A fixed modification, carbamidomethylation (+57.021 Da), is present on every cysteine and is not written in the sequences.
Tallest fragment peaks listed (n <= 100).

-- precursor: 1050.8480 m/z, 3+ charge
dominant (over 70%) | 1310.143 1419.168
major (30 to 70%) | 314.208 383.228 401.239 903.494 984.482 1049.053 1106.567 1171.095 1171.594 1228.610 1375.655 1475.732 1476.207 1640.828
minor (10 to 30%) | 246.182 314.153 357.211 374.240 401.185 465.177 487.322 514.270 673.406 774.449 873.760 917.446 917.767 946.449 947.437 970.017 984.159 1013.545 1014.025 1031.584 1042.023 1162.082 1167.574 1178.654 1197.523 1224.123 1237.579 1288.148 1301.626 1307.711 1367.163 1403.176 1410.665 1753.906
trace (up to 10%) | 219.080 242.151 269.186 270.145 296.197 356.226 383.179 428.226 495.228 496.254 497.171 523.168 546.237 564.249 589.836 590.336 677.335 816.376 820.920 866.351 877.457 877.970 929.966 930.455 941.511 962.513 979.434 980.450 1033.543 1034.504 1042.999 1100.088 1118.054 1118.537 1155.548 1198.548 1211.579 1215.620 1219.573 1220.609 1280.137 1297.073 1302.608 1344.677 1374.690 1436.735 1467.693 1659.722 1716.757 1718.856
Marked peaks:
m/z 219.080: int(SM)
m/z 242.151: int(LQ)
m/z 246.182: y2
m/z 296.197: b3-H2O
m/z 314.208: b3
m/z 357.211: y3-NH3
m/z 374.240: y3
m/z 383.228: b4-H2O
m/z 401.239: b4
m/z 428.226: int(WLQ)
m/z 487.322: y4
m/z 495.228: int(ISMY)
m/z 497.171: int(SMYD)
m/z 514.270: b5-H2O
m/z 523.168: int(YDED)
m/z 589.836: y9++
m/z 673.406: y5
m/z 677.335: b6-H2O
m/z 774.449: y6
m/z 820.920: y13++
m/z 877.457: y14++
m/z 903.494: y7
m/z 941.511: y15++
m/z 946.449: y24+++
m/z 970.017: y16++
m/z 1013.545: y17++
m/z 1031.584: y8
m/z 1049.053: y18++
m/z 1106.567: y19++
m/z 1162.082: y20-H2O++
m/z 1171.095: y20++
m/z 1171.594: y20++ 13C
m/z 1178.654: y9
m/z 1228.610: y21++
m/z 1301.626: y22-NH3++
m/z 1307.711: y10
m/z 1310.143: y22++
m/z 1367.163: y23-NH3++
m/z 1375.655: y23++
m/z 1410.665: y24-NH3++
m/z 1419.168: y24++
m/z 1436.735: y11
m/z 1475.732: y25++
m/z 1640.828: y13
m/z 1753.906: y14
Candidate: SIISMYDEDASGKLGFEEFKETWLQVK (99%)
Formula: C143H216N32O46S | Monoisotopic mass: 3149.5267 Da | Precursor error: -1.4 ppm | Share of listed intensity explained: 65% | Bond coverage: 23 of 26 | From protein: Uncharacterized protein (NEMVEDRAFT_v1g243450, A7S7W7) | Location: 556-582 | Organism: Nematostella vectensis | Measured neutral mass: 3149.522 Da | Residues whose order the peaks leave open: S1-I2, G15-F16, V26-K27

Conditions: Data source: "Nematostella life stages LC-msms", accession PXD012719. Sample from Nematostella vectensis. Protease: trypsin. Fragment spectra were generated by HCD and measured on Q Exactive.